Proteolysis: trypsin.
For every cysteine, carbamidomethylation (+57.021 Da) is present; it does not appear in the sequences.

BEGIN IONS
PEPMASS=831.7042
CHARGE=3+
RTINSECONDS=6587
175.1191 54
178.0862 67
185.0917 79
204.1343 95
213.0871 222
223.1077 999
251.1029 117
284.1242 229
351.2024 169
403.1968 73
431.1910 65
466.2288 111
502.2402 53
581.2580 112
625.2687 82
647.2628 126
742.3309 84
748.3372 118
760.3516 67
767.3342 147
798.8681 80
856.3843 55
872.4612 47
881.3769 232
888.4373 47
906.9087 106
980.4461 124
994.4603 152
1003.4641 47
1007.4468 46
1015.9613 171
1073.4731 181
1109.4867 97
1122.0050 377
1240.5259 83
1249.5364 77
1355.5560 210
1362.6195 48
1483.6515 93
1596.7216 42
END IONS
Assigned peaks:
- 204.13: y2 +GK
- 351.20: y3 +F
- 466.23: y4 +D
- 581.26: y5 +D
- 767.33: y6 +W
- 881.38: y7 +N
- 994.46: y8 +I
- 1109.49: y9 +D
- 1240.53: y10 +M
- 1355.56: y11 +D
- 1483.65: y12 +K
- 742.33: y12^2+
- 1596.72: y13 +L
- 798.87: y13^2+
- 856.38: y14^2+ +D
- 906.91: y15^2+ +T
- 980.45: y16^2+ +F
- 1015.96: y17^2+ +A
- 1073.47: y18^2+ +D
- 1122.01: y19^2+ +P
- 748.34: y19^3+
- 251.10: b2 +SY
- 1007.45: y17-NH3^2+
- 223.11: a2
- 185.09: internal-PD-CO
- 213.09: internal-PD
- 284.12: internal-PDA
- 431.19: internal-PDAF
- 647.26: internal-PDAFTD
ID: SYPDAFTDLKDMDINWDDFGK
Reliability: 0.99
Mods: none; Monoisotopic mass: 2492.0842 Da; Intensity explained: 88%; Measured neutral mass: 2492.091 Da; Order not shown by the fragments: S1-Y2, G20-K21